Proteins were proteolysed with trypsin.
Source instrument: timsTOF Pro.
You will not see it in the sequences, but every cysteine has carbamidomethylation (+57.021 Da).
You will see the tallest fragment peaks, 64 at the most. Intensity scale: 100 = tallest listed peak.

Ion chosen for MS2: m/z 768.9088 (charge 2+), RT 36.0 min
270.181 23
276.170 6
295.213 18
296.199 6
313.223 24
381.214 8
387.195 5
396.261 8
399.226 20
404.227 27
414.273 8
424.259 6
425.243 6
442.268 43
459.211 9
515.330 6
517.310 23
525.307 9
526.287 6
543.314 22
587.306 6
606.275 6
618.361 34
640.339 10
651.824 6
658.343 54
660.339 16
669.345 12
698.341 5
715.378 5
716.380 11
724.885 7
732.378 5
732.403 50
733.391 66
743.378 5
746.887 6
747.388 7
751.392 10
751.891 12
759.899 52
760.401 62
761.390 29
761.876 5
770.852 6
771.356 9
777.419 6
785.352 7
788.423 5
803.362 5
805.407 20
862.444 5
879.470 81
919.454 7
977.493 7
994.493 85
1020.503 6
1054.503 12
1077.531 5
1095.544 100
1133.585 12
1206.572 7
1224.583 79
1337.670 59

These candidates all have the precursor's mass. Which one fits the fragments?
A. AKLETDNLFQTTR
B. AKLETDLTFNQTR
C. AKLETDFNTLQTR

Option C.

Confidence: firm
Peak assignments: y2 276.17; b3-H2O 295.21; b3-NH3 296.20; b3 313.22; y3-NH3 387.20; y3 404.23; a4 414.27; b4-H2O 424.26; b4-NH3 425.24; b4 442.27; LETD internal 459.21; y4 517.31; b5-H2O 525.31; b5-NH3 526.29; b5 543.31; y5 618.36; b6-H2O 640.34; b6 658.34; y11-H2O++ 660.34; y11++ 669.35; y6-NH3 715.38; y6 732.40; y12++ 733.39; parent-H2O++ 759.90; parent-NH3++ 760.40; a7 777.42; b7 805.41; y7-NH3 862.44; y7 879.47; b8 919.45; y8 994.49; b9 1020.50; y9-H2O 1077.53; y9 1095.54; b10 1133.59; y10-H2O 1206.57; y10 1224.58; y11 1337.67